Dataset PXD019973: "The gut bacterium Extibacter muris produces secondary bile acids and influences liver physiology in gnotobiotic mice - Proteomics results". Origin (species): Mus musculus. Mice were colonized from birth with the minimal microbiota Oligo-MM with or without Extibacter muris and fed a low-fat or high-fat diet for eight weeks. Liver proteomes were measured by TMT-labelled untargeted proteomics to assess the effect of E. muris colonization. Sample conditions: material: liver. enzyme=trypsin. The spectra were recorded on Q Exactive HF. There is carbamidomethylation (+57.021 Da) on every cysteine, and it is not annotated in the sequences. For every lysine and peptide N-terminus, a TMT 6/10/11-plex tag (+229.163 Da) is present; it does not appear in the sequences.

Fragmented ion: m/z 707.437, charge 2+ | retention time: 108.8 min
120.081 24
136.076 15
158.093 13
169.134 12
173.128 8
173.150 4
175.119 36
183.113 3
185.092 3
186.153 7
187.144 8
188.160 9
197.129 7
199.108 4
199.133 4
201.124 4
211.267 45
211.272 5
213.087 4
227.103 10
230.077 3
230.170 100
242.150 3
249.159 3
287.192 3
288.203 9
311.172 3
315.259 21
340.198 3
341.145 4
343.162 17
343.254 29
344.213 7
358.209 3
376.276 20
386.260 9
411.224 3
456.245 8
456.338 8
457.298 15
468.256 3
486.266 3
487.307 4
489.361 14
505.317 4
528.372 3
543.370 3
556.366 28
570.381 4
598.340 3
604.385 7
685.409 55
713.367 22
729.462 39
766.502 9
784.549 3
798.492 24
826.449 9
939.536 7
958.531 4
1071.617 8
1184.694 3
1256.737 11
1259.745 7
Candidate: IINDLLQSLR
Posterior probability: 99%
Cleavages seen: 7 of 9; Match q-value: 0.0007
Matched peaks:
mz,ion
158.093,y1-NH3
175.119,y1
230.170,intact tag
288.203,y2
315.259,a1
343.162,int IND
343.254,b1
358.209,y3-NH3
456.245,int INDL
456.338,b2
486.266,y4-NH3
570.381,b3
685.409,b4
729.462,y6
798.492,b5
958.531,y8
1071.617,y9